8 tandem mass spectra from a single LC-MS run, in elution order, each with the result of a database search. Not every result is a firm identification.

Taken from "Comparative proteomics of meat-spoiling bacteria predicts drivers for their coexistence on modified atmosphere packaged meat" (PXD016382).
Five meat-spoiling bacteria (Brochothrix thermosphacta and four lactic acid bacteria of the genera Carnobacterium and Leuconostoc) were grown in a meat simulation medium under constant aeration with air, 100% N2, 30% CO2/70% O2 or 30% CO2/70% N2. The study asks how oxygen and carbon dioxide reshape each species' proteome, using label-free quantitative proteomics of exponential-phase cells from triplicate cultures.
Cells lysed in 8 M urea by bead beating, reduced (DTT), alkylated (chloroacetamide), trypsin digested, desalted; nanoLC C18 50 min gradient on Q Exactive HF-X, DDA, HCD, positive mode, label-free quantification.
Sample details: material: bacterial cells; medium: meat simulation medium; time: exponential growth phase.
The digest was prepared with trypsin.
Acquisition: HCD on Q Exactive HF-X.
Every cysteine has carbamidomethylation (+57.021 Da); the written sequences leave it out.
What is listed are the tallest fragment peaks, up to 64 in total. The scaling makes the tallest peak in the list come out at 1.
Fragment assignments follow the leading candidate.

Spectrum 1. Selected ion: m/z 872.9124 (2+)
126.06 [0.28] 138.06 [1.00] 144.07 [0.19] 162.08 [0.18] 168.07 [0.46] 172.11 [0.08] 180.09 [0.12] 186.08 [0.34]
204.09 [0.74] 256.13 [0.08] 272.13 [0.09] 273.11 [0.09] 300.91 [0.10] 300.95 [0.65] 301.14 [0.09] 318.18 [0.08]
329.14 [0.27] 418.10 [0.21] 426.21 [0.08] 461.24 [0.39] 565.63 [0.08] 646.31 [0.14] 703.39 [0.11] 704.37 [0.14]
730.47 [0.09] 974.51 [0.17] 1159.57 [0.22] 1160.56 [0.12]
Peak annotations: no ion series assigned
First choice: unidentified

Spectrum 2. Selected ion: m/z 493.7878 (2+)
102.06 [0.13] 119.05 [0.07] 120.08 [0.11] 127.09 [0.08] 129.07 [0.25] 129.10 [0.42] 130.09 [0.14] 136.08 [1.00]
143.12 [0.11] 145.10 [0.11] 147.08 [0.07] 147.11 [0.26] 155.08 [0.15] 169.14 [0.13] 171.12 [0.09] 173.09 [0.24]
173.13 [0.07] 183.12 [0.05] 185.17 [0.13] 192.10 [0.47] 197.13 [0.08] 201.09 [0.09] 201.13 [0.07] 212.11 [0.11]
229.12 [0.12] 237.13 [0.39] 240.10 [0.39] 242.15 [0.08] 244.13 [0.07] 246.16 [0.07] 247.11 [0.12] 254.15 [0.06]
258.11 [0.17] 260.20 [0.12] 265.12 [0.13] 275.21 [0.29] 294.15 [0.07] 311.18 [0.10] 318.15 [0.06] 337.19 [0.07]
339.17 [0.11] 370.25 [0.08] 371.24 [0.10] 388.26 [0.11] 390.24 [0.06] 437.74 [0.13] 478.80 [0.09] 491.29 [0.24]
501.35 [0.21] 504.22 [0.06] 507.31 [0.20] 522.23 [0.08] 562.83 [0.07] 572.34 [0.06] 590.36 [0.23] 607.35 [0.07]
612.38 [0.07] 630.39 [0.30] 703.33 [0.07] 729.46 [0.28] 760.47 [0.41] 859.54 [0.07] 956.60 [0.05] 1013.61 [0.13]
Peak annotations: 129.10 (y1-H2O); 240.10 (b2-H2O); 630.39 (y5); 729.46 (y6); 147.11 (y1); 501.35 (y4); 258.11 (b2); 130.09 (y1-NH3); 102.06 (a1); 260.20 (y2); 339.17 (b3-H2O); 388.26 (y3); 370.25 (y3-H2O); 612.38 (y5-H2O)
First choice: EQVEIQIK
Certainty: confident
Likely co-fragmented peptide: YTAEGPVGLVTDKK [z=3] - 265.12 (b2); 275.21 (y2); 390.24 (y3); 491.29 (y4); 522.23 (b5); 590.36 (y5); 760.47 (y7); 859.54 (y8); 956.60 (y9); 1013.61 (y10)

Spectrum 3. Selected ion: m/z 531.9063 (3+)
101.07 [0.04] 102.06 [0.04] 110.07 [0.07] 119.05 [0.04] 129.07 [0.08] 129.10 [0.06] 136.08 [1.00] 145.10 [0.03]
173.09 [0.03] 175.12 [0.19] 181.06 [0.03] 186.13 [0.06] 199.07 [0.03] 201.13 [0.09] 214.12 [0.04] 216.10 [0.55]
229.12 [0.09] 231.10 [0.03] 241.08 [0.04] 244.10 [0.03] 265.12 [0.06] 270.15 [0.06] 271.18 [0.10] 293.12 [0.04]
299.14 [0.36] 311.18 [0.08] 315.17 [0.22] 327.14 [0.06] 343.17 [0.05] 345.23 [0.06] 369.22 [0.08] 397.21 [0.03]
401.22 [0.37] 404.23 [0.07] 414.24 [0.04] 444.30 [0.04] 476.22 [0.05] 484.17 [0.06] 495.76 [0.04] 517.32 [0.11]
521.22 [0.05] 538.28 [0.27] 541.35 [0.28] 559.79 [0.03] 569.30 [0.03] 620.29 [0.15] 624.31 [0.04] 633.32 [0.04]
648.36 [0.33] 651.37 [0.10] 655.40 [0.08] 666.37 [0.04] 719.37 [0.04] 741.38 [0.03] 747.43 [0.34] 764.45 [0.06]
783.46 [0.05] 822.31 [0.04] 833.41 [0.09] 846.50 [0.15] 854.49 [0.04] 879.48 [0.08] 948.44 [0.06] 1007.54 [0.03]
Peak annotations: no ion series assigned
First choice: no reliable match

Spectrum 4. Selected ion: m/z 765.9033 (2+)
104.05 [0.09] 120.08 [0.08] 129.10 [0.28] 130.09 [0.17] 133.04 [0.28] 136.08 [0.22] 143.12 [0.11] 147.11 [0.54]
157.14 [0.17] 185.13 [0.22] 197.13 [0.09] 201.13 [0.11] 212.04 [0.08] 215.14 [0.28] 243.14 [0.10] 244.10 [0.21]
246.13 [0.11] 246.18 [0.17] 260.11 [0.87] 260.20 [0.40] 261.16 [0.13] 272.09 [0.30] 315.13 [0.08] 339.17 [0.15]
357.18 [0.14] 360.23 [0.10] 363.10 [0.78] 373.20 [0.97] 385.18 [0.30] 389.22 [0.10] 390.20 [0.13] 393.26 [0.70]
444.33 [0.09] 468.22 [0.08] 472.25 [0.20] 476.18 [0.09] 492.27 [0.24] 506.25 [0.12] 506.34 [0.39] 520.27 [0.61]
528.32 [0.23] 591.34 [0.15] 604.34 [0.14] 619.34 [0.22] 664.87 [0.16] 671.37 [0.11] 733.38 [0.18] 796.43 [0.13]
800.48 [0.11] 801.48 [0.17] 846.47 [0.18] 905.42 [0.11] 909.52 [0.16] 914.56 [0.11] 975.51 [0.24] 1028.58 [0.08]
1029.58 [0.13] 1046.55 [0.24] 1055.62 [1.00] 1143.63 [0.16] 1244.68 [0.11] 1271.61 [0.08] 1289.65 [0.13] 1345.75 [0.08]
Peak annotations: 1055.62 (y9); 363.10 (b3); 147.11 (y1); 260.20 (y2); 133.04 (Imm-C(cam)); 129.10 (y1-H2O); 528.32 (y9++); 130.09 (y1-NH3); 664.87 (y11++); 476.18 (b4); 1271.61 (b11)
First choice: SDCLPEDKINVLK
Certainty: likely

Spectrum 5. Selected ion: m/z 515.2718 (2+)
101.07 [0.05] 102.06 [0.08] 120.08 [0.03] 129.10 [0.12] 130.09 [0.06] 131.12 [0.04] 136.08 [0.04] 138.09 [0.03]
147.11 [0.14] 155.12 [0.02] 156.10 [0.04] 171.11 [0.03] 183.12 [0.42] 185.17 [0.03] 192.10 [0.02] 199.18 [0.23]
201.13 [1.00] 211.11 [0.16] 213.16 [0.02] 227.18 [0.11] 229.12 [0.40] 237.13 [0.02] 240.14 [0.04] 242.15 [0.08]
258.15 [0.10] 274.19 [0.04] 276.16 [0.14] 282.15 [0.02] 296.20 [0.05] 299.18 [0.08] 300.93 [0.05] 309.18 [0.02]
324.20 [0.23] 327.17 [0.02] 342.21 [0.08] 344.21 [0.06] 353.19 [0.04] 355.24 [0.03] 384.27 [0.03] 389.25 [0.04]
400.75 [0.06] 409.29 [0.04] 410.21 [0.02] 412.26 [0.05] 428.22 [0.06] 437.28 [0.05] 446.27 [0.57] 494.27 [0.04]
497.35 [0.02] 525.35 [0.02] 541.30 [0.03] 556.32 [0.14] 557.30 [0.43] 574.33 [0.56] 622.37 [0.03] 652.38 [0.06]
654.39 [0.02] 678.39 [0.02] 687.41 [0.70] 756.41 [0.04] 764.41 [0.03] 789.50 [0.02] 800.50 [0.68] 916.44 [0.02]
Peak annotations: no ion series assigned
First choice: no confident match

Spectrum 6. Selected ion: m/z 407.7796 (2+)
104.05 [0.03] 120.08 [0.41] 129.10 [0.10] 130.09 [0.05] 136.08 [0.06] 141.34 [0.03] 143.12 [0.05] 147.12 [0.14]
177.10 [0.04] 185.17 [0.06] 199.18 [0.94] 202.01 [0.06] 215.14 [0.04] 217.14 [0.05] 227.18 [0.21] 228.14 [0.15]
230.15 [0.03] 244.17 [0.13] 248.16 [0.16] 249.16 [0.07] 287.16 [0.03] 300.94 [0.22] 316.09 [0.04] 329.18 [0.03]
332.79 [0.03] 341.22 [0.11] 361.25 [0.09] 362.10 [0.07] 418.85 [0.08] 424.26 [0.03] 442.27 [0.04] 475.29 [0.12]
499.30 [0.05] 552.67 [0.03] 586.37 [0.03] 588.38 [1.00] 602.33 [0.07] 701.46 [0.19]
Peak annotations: 588.38 (y5); 199.18 (a2); 227.18 (b2); 701.46 (y6); 248.16 (y2); 228.14 (int(LN)); 147.12 (y1); 475.29 (y4); 341.22 (int(ILN)); 129.10 (y1-H2O); 361.25 (y3); 130.09 (y1-NH3); 442.27 (int(LNLT)); 215.14 (int(LT)); 230.15 (y2-H2O)
First choice: LILNLTK
Certainty: probable

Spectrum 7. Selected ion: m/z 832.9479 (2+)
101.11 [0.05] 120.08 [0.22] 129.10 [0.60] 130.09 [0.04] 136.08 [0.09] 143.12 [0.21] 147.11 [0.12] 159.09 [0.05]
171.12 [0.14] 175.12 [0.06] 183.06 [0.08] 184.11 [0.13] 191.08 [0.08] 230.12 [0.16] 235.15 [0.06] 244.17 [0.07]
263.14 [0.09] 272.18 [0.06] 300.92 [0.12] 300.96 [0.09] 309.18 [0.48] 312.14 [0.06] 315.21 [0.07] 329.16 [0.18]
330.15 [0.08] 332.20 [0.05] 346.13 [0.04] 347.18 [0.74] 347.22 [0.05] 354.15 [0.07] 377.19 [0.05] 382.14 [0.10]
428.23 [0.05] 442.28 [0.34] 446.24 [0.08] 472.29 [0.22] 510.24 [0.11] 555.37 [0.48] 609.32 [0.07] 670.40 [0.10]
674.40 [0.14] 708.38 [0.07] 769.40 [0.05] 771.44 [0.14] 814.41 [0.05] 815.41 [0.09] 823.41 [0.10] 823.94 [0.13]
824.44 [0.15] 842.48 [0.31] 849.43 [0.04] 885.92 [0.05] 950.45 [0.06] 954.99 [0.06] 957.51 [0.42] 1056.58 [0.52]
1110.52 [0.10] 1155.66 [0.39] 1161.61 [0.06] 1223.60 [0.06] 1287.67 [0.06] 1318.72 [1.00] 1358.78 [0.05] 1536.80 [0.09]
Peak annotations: no ion series assigned
First choice: no peptide assigned

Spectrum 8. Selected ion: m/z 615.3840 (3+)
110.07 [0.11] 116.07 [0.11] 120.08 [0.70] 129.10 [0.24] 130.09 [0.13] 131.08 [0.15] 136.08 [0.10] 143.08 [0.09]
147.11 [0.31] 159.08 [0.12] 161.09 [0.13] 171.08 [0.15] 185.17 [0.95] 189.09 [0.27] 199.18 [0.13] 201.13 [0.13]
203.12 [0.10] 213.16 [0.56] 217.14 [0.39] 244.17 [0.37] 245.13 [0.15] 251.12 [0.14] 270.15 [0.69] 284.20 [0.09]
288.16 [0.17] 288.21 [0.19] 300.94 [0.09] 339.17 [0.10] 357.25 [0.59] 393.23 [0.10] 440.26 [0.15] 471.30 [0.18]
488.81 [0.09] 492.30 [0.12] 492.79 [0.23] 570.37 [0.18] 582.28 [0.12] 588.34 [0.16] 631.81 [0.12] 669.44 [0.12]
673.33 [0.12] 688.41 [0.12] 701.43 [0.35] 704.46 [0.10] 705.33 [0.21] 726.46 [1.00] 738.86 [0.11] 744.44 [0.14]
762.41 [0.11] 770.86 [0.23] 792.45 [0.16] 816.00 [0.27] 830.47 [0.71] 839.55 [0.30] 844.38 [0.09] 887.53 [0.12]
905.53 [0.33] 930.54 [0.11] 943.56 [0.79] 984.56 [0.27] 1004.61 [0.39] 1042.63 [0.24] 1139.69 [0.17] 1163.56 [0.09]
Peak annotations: no ion series assigned
First choice: no peptide assigned